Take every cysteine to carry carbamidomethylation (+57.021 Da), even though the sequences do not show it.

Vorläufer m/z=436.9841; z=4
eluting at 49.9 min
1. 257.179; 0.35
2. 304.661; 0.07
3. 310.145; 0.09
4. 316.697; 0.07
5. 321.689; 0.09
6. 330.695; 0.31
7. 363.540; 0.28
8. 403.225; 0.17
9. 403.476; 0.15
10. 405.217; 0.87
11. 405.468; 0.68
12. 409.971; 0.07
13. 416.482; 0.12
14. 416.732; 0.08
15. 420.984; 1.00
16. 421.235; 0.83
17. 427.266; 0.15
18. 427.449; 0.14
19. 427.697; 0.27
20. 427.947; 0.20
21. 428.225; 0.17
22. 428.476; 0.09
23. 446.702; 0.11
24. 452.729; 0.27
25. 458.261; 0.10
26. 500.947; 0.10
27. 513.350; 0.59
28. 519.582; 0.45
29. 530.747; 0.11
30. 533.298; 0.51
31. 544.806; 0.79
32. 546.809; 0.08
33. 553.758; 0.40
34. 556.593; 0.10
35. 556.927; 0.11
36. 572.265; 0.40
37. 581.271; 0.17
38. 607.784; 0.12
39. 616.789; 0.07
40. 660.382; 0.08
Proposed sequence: M[Oxidation]PQTFRDPATAPLRK
Confidence: 99%
PTMs: oxidation on M1; Formula: C76H125N23O22S; Calculated monoisotopic mass: 1743.9090 Da; Bond coverage: 7 of 14; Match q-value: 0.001; Protein match: Dual specificity tyrosine-phosphorylation-regulated kinase 1A (Dyrk1a, Q61214); Location: 81-95; Organism: Mus musculus; Precursor neutral mass: 1743.907 Da
Matched peaks: [(257.179, "y_4++"), (420.984, "precursor-CH4SO++++"), (421.235, "precursor-CH4SO++++ 13C"), (427.266, "y_8++"), (446.702, "b_7++"), (458.261, "y_12+++"), (500.947, "y_13+++"), (513.350, "y_4+"), (530.747, "b_9++"), (533.298, "y_14+++"), (572.265, "b_10-H2O++"), (581.271, "b_10++"), (607.784, "b_11-H2O++"), (616.789, "b_11++")]

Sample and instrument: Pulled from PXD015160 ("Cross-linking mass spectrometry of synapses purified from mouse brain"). The sample under study is from Mus musculus. Sample details: material: hippocampal synaptosomes; treatment: DSSO cross-linking. Digest: trypsin. Which instrument and fragmentation? LTQ Orbitrap and CID.